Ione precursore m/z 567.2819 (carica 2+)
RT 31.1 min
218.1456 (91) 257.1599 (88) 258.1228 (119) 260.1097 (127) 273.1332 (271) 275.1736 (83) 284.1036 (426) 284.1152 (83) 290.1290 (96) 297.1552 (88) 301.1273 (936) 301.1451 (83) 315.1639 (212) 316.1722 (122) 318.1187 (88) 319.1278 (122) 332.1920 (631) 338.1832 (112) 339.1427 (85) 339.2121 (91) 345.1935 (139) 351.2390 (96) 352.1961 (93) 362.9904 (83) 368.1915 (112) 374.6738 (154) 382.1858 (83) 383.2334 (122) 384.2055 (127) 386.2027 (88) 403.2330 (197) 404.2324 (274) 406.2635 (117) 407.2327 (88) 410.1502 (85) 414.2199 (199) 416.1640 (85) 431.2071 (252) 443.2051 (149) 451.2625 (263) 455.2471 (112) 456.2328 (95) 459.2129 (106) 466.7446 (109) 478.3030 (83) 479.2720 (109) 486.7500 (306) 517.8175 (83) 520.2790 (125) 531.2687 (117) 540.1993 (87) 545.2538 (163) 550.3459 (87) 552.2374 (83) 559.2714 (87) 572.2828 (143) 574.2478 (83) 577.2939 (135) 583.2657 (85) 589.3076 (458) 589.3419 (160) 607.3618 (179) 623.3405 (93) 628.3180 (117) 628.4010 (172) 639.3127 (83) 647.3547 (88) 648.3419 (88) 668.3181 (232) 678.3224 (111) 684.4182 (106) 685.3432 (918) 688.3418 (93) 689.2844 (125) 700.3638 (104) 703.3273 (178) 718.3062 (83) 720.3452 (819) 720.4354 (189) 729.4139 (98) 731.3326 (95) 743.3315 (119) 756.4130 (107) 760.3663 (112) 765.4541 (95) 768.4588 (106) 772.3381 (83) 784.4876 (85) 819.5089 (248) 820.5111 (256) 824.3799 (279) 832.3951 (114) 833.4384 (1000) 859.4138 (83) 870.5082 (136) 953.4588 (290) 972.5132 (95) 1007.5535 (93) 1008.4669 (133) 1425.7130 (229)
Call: YHIMWAGQK
Assignment confidence: almost certain, 99%
Calculated monoisotopic mass: 1132.5488 Da | Error: +0.4 ppm | Explained intensity: 35% | Cleavages seen: 6 of 8 | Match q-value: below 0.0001 | Protein: C1q domain-containing protein (A0A673W5V8) | Position in protein: 109-117 | Neutral mass: 1132.549 Da | Order not fixed by the main ion series: Y1-H2, Q8-K9
Matched peaks: 257.16 [y2-H2O] | 273.13 [b4(2+)] | 275.17 [y2] | 301.13 [b2] | 315.16 [y3-NH3] | 332.19 [y3] | 386.20 [y4-NH3] | 403.23 [y4] | 414.22 [b3] | 443.21 [internal WAGQ] | 545.25 [b4] | 572.28 [y5-NH3] | 589.31 [y5] | 703.33 [y6-NH3] | 720.35 [y6] | 731.33 [b5] | 833.44 [y7] | 953.46 [y8-NH3]

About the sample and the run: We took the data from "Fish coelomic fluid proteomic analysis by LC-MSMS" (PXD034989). Peptides were generated by digestion with trypsin. Acquired on timsTOF Pro.